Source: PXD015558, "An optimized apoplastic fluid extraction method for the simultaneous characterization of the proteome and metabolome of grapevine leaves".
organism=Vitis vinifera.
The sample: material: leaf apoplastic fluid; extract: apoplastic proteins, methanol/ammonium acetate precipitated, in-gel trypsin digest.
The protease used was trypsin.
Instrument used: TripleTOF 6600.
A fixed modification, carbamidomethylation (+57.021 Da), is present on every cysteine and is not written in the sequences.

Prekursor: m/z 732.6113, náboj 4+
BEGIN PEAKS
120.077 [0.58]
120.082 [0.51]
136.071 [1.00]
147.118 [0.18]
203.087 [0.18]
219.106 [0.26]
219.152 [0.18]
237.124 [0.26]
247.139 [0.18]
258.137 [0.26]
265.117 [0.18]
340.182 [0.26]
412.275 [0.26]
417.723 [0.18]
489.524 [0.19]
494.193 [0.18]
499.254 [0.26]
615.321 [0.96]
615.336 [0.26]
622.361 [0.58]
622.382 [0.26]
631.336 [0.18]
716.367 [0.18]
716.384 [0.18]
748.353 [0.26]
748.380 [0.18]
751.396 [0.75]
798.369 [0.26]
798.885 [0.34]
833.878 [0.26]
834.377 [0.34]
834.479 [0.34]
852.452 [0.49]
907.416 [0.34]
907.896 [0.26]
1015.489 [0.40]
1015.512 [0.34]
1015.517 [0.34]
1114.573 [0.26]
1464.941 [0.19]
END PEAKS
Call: RPTGPIETYVFAMFDEDNKTPELEK [strong]
Formula: C131H199N31O43S; Calculated monoisotopic mass: 2926.4059 Da; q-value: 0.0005; Residues the ladder does not order: R1-I6, M13-K19, P21-E24
Fragment ions: 120.082 [immonium F], 147.118 [y1], 203.087 [AM internal], 219.152 [VF-CO internal], 237.124 [TY-CO internal], 247.139 [VF internal], 258.137 [y2-H2O], 265.117 [TY internal], 340.182 [PIE internal], 417.723 [b8-H2O^2], 499.254 [b9-H2O^2], 615.336 [y5], 622.361 [b6], 631.336 [b11^2], 716.384 [y6], 751.396 [b7], 798.369 [y13^2], 833.878 [y14^2], 834.377 [y14^2 13C], 852.452 [b8], 907.416 [y15^2], 1015.517 [b9], 1114.573 [b10]